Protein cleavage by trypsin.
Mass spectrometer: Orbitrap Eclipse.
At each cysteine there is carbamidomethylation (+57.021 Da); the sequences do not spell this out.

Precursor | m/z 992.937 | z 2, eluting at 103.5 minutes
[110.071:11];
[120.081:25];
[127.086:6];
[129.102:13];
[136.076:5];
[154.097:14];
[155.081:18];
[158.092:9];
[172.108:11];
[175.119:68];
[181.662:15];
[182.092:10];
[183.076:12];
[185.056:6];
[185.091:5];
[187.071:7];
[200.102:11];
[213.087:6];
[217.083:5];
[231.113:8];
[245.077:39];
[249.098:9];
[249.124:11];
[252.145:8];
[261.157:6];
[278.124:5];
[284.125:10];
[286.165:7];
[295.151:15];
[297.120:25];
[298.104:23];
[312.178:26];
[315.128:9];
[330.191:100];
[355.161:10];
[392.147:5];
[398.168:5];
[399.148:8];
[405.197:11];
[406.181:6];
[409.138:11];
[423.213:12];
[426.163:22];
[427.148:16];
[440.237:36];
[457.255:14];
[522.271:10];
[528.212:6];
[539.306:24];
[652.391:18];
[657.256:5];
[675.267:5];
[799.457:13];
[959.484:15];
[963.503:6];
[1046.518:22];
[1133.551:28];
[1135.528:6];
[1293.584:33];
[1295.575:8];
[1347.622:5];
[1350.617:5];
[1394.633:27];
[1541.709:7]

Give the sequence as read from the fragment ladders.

Given a precursor m/z of 992.937 and a charge of 2+, the neutral mass equals 1983.859 Da.

Reading the y ions from the C-terminus, with water plus a proton (19.018) as the start:
y1 175.119: +156.101 = R
y2 312.178: +137.059 = H
y3 440.237: +128.059 = Q
y4 539.306: +99.069 = V
y5 652.391: +113.085 = L/I
y6 799.457: +147.066 = F
y7 959.484: +160.027 = C(+57.02)
y8 1046.518: +87.034 = S
y9 1133.551: +87.033 = S
y10 1293.584: +160.033 = C(+57.02)
y11 1394.633: +101.049 = T
y12 1541.709: +147.076 = F
From the final y ion to the full peptide (MH+): 443.16 = an open gap

b series from the N-terminal end, starting value H+ (1.007):
b2 200.102: +199.095 = a gap (could be A + Q, in either order)
b3 315.128: +115.026 = D

Between the cleavages of b 315.128 and y 1541.709, by the precursor mass: 129.04 = E

Together the steps give <gap 199.095>DEFTCSSCFLVQHR, with each open stretch written as its mass. Read L as L or I.

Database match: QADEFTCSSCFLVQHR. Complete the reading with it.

The gap of 199.095 is QA, calculated 199.096.
Total: 1983.857 Da calculated, 1983.859 Da from the precursor.

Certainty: confident, 99%
Assigned peaks:
* 110.071 = imm. H
* 120.081 = imm. F
* 158.092 = y1-NH3+
* 172.108 = a2+
* 175.119 = y1+
* 182.092 = b2-H2O+
* 183.076 = b2-NH3+
* 187.071 = int(AD)
* 200.102 = b2+
* 217.083 = int(DE-CO)
* 231.113 = int(FT-H2O)
* 245.077 = int(DE)
* 249.124 = int(FT)
* 295.151 = y2-NH3+
* 297.120 = b3-H2O+
* 298.104 = b3-NH3+
* 312.178 = y2+
* 315.128 = b3+
* 392.147 = int(DEF)
* 423.213 = y3-NH3+
* 426.163 = b4-H2O+
* 427.148 = b4-NH3+
* 440.237 = y3+
* 539.306 = y4+
* 652.391 = y5+
* 675.267 = b6-NH3+
* 799.457 = y6+
* 959.484 = y7+
* 1046.518 = y8+
* 1133.551 = y9+
* 1293.584 = y10+
* 1394.633 = y11+
* 1541.709 = y12+